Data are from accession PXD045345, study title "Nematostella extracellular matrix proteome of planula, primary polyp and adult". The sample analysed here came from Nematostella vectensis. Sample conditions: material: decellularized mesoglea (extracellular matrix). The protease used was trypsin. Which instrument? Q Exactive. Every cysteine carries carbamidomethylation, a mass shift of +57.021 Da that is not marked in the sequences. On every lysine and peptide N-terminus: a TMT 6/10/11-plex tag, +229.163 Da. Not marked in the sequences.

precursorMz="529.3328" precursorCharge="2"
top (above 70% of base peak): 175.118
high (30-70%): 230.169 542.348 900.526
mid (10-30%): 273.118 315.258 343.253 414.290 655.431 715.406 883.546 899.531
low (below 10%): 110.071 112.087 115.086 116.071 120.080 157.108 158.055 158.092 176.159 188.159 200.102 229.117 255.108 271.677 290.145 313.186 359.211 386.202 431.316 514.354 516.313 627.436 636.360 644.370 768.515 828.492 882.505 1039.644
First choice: LAQLIDR
Probability correct: 99%
Modified residues: only the fixed ones
Monoisotopic mass: 1056.6494 Da
Intensity explained: 71%
Backbone bonds with an ion: 6 of 6
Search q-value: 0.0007
Residues the ladder does not order: none
Peaks accounted for: 175.118 -> y1; 290.145 -> y2; 516.313 -> y4; 644.370 -> y5; 715.406 -> y6; 343.253 -> b1; 414.290 -> b2; 542.348 -> b3; 655.431 -> b4; 768.515 -> b5; 883.546 -> b6; 157.108 -> y1-H2O; 158.092 -> y1-NH3; 273.118 -> y2-NH3; 386.202 -> y3-NH3; 315.258 -> a1; 514.354 -> a3; 627.436 -> a4; 200.102 -> int AQ; 229.117 -> int ID; 313.186 -> int AQL; 112.087 -> immonium R-NH3; 230.169 -> intact tag